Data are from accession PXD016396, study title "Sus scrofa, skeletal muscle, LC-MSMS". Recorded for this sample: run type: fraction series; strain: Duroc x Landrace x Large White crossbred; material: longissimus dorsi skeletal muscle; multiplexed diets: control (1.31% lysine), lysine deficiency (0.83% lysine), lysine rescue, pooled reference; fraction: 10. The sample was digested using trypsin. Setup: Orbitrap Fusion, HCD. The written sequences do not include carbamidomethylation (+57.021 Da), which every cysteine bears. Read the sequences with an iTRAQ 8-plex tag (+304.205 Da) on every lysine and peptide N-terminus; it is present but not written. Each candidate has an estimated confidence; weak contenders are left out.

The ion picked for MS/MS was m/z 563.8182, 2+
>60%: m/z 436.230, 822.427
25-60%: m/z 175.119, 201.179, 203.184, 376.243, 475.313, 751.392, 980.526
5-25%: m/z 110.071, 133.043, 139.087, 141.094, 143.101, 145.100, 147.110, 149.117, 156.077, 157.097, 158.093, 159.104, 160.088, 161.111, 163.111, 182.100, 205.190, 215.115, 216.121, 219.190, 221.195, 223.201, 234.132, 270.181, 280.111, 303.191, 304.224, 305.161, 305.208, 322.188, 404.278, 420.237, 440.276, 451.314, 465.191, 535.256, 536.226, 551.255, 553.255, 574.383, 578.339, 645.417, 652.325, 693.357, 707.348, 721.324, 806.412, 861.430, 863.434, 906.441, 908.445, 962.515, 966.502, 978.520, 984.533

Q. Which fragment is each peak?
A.
m/z 175.119: y1
m/z 322.188: y2
m/z 553.255: y4
m/z 652.325: y5
m/z 751.392: y6
m/z 475.313: b2
m/z 574.383: b3
m/z 645.417: b4
m/z 158.093: y1-NH3
m/z 305.161: y2-NH3
m/z 465.191: y3-NH3
m/z 536.226: y4-NH3
m/z 270.181: int VVA
m/z 133.043: Imm-C(cam)

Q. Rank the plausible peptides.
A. AVVACFR - very strong

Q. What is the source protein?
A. Ryanodine receptor 1 (RYR1, P16960), residues 3627 to 3633 (other genes whose proteins hold it: 32).

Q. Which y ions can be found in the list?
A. y1, y2, y4, y5 and y6.